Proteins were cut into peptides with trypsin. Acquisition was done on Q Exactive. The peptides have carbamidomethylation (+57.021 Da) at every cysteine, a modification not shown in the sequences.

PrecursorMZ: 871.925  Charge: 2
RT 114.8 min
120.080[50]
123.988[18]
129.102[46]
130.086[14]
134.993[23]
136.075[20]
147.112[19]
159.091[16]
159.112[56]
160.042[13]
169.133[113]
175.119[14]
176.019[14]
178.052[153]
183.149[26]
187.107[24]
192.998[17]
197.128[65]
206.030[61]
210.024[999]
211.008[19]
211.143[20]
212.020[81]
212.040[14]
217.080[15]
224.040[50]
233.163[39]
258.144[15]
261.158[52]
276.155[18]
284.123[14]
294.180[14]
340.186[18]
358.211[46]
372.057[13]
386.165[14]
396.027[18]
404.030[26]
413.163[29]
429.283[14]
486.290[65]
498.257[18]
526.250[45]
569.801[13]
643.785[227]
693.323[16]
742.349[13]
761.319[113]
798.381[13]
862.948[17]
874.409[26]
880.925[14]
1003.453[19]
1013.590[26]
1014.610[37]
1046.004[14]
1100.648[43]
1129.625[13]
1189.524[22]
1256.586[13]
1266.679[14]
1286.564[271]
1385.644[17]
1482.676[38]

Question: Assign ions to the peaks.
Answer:
| m/z | ion |
|---|---|
| 175.119 | y1 +R |
| 761.319 | y6 |
| 874.409 | y7 +L |
| 1003.453 | y8 +E |
| 1189.524 | y10 +GE |
| 1286.564 | y11 +P |
| 643.785 | y11(2+) |
| 1385.644 | y12 +V |
| 693.323 | y12(2+) |
| 1482.676 | y13 +P |
| 798.381 | y14(2+) +L |
| 261.158 | b2 +FL |
| 358.211 | b3 +P |
| 233.163 | a2 |
| 284.123 | internal PGE |
| 294.180 | internal PVP |
| 340.186 | internal ELP |
| 413.163 | internal PGEE |
| 526.250 | internal PGEEL |
| 120.080 | imm. F |

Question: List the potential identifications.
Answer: FLPVPGEELPEECAR
How sure: confident

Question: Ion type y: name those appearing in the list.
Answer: y1, y6, y7, y8, y10, y11, y12, y13 and y14.

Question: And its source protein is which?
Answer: Clustered mitochondria protein homolog (CLUH, O75153, Homo sapiens), residues 576 to 590.